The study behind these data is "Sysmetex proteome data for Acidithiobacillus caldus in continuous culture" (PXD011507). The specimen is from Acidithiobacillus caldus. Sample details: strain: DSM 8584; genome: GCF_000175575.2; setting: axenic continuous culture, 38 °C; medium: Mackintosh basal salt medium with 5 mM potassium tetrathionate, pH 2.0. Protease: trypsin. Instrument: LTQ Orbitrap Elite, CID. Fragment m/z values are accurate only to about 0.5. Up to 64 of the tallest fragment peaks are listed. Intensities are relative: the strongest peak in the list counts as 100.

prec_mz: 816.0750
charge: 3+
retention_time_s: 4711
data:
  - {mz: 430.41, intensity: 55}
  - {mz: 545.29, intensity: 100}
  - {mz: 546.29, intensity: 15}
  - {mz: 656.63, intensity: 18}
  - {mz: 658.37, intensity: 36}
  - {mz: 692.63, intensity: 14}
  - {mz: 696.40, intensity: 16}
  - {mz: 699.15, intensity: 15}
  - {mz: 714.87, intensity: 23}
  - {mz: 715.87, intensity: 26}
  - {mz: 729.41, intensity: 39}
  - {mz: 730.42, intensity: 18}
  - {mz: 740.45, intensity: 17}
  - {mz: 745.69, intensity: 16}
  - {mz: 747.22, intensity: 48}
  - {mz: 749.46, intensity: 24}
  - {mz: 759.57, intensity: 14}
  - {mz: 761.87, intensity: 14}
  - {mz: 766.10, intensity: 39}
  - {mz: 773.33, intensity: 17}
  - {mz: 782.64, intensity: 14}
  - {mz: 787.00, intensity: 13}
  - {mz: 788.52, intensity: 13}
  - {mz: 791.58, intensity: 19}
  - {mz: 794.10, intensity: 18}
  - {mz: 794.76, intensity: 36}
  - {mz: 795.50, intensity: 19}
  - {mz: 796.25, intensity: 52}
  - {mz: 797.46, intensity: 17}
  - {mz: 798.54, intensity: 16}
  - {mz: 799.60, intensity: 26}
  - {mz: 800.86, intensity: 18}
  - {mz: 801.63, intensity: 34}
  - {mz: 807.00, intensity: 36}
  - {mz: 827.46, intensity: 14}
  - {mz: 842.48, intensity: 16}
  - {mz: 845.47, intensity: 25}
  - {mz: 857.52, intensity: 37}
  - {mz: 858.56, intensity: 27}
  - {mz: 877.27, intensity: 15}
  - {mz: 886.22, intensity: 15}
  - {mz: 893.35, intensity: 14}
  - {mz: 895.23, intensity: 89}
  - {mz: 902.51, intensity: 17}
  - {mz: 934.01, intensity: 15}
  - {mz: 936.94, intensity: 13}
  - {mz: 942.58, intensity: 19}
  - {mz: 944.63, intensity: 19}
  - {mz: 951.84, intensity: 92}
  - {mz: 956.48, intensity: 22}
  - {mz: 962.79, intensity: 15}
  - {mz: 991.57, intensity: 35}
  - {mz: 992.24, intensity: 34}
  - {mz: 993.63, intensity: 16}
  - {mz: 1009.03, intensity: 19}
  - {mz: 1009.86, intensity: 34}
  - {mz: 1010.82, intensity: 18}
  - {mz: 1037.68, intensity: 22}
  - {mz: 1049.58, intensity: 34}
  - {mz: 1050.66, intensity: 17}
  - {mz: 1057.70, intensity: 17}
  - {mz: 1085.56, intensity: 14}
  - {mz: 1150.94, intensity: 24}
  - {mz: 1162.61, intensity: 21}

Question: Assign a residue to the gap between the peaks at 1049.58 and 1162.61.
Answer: A gap of 113.03 fits leucine or isoleucine (L/I), residue mass 113.08.

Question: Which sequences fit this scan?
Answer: STLAEDDIGFIQAEVQALDPDAK
Confidence: very strong
Lower-ranked matches: none

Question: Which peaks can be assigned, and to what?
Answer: {"430.41": "y4", "545.29": "y5", "546.29": "y5 iso1", "658.37": "y6", "729.41": "y7", "730.42": "y7 iso1", "795.50": "b15^2", "801.63": "y15^2", "827.46": "b8-H2O", "845.47": "b8", "857.52": "y8", "895.23": "b17^2", "902.51": "b9", "942.58": "b18-H2O^2", "951.84": "b18^2", "956.48": "y9", "1009.03": "b19^2", "1037.68": "y19^2", "1049.58": "b10", "1050.66": "b10 iso1", "1057.70": "b20^2", "1085.56": "y10", "1162.61": "b11"}